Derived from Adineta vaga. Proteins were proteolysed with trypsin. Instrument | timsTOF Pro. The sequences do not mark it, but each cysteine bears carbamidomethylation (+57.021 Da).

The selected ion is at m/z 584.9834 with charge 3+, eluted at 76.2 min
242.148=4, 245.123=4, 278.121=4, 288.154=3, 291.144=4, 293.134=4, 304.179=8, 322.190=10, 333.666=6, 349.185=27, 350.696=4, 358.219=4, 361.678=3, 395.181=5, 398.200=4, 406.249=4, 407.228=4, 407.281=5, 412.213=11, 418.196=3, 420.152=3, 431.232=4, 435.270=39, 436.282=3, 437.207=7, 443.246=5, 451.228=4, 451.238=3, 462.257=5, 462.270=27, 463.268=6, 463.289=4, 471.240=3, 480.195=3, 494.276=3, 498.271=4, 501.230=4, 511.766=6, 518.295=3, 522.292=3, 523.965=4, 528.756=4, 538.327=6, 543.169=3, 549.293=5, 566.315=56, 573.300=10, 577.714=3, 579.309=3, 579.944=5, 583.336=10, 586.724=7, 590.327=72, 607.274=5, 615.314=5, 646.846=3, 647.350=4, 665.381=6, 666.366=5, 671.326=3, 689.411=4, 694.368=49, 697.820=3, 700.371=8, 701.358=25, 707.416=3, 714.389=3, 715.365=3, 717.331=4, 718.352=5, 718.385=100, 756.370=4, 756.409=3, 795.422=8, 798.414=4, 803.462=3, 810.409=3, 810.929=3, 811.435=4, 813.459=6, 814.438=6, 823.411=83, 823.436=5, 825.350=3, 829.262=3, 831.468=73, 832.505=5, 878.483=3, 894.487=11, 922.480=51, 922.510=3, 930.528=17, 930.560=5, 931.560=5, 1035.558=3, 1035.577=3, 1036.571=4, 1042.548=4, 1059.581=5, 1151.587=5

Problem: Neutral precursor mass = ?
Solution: It is 1751.928 Da, since (m/z − 1.00728) × 3 gives that value.

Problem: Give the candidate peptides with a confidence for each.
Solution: HALLMQEVIQQLSSR - 99%

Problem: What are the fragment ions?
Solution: [(349.185, "y3+"), (462.270, "y4+"), (590.327, "y5+"), (718.385, "y6+"), (831.468, "y7+"), (930.528, "y8+"), (1059.581, "y9+"), (322.190, "b3+"), (435.270, "b4+"), (566.315, "b5+"), (694.368, "b6+"), (823.411, "b7+"), (412.213, "b7++"), (922.480, "b8+"), (1035.558, "b9+"), (518.295, "b9++"), (245.123, "y2-NH3+"), (573.300, "y5-NH3+"), (700.371, "y6-H2O+"), (701.358, "y6-NH3+"), (350.696, "y6-H2O++"), (813.459, "y7-H2O+"), (814.438, "y7-NH3+"), (407.228, "y7-H2O++"), (1042.548, "y9-NH3+"), (304.179, "b3-H2O+"), (795.422, "a7+"), (894.487, "a8+"), (579.309, "prec-NH3+++"), (242.148, "int. IQ"), (288.154, "int. LSS"), (358.219, "int. LLM")]